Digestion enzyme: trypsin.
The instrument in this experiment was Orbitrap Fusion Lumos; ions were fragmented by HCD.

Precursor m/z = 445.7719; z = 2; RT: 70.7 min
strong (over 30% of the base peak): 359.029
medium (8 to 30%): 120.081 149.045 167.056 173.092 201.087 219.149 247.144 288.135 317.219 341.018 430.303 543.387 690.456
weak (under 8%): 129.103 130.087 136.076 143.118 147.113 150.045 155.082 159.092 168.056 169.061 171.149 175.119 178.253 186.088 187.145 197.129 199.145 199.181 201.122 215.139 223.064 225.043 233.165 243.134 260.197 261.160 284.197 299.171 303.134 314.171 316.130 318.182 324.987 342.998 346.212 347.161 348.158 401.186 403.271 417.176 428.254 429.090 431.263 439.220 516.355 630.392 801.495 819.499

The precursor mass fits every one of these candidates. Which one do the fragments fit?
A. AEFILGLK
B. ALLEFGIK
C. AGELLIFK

(A)

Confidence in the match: 99%
Assigned peaks:
690.46,y6+
173.09,a2+
430.30,y4+
120.08,immonium F
201.09,b2+
317.22,y3+
543.39,y5+
260.20,y2+
147.11,y1+
431.26,int FILG
129.10,y1-H2O+
819.50,y7+
130.09,y1-NH3+
284.20,int ILG
348.16,b3+
801.50,y7-H2O+